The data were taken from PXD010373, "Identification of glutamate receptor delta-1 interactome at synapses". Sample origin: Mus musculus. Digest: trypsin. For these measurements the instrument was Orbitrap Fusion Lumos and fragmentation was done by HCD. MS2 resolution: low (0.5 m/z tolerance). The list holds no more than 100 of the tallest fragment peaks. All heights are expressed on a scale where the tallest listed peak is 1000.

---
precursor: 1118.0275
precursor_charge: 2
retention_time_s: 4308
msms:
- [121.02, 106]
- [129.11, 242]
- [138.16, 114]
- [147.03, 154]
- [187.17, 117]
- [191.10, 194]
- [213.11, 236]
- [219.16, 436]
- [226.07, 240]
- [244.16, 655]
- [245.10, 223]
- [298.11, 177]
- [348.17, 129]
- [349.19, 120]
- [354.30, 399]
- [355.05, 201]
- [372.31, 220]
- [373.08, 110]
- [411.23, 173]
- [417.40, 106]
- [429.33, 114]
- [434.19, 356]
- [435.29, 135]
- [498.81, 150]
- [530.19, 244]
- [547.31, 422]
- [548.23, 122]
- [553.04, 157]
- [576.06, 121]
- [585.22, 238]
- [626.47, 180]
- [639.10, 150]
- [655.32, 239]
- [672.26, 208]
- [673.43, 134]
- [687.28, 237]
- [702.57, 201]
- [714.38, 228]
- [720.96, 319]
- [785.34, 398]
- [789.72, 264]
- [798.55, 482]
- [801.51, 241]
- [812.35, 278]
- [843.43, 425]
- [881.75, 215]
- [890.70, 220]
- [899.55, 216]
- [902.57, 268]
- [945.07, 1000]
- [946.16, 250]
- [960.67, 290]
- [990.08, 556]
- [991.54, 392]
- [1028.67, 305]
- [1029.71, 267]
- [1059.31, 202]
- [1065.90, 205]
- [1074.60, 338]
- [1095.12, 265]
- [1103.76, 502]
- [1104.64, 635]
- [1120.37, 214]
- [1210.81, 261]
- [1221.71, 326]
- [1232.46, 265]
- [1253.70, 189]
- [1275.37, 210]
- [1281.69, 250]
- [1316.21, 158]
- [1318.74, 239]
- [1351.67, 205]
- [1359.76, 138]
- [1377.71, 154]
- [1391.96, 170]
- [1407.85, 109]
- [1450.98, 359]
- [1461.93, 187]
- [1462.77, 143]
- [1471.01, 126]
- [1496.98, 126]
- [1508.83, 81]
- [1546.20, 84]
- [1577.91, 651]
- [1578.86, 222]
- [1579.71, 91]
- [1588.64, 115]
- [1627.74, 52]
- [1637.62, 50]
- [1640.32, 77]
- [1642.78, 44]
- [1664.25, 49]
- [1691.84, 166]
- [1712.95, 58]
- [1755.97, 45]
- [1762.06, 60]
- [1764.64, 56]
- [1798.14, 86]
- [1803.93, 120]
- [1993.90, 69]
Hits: {"FAEPDSEENILFEENVQPK": "90%"}
PTMs: none
Theoretical neutral mass: 2234.0379 Da
Precursor mass error: +1.1 ppm
Explained intensity: 18%
Bonds covered: 10 of 18
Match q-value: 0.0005
Taxon: Mus musculus
Neutral mass: 2234.040 Da
Order taken from the database: F1-A2, P4-I10, L11-F12
Identified fragments:
147.03	y1
244.16	y2
372.31	y3
585.22	y5
714.38	y6
843.43	y7
1103.76	y9
219.16	b2
348.17	b3
1764.64	b15
129.11	y1-H2O
226.07	y2-H2O
354.30	y3-H2O
191.10	a2